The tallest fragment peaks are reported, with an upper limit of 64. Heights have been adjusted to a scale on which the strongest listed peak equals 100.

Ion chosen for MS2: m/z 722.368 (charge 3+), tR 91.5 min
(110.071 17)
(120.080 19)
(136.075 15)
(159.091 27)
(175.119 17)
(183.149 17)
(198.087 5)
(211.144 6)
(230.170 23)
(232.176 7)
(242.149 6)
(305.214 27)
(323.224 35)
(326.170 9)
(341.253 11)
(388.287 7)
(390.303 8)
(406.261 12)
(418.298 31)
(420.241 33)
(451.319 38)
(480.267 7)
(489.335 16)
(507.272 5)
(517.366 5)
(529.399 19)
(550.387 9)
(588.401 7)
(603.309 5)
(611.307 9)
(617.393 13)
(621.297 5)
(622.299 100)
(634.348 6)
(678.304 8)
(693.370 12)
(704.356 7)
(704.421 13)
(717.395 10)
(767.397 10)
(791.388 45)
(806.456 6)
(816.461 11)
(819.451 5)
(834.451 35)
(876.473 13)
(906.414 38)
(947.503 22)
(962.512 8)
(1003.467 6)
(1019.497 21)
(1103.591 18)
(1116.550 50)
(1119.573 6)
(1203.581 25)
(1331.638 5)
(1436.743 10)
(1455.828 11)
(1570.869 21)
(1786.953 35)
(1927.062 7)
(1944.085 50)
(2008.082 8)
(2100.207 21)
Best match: [TMTpro]-N[Deamidated]SDVLQSPLDSTARDEL
Assignment confidence: very high, 99%
Formula: C84[13C]7H150N22[15N]2O36
Calculated mass: 2164.0820 Da
Intensity explained: 38%
Bonds covered: 11 of 16
Protein: Procollagen galactosyltransferase 1 (Colgalt1, Q8K297)
Location: 601-617
Species: Mus musculus
Peak assignments: 603.309: y5 | 704.356: y6 | 791.388: y7 | 906.414: y8 | 1019.497: y9 | 1116.550: y10 | 1203.581: y11 | 1331.638: y12 | 420.241: b1 | 507.272: b2 | 622.299: b3 | 834.451: b5 | 962.512: b6 | 806.456: a5 | 326.170: int(PLD) | 305.214: whole tag

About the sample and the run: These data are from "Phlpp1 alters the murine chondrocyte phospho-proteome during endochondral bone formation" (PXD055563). Material from Mus musculus was analysed. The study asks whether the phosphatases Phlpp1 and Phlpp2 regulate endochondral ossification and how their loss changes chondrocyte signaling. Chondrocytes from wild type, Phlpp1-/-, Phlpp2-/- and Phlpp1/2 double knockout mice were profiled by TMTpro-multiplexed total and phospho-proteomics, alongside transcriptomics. Experimental condition: material: chondrocytes; extract: total protein (unenriched); fraction: 11. For digestion, trypsin was used. The instrument in this experiment was Orbitrap Fusion Lumos.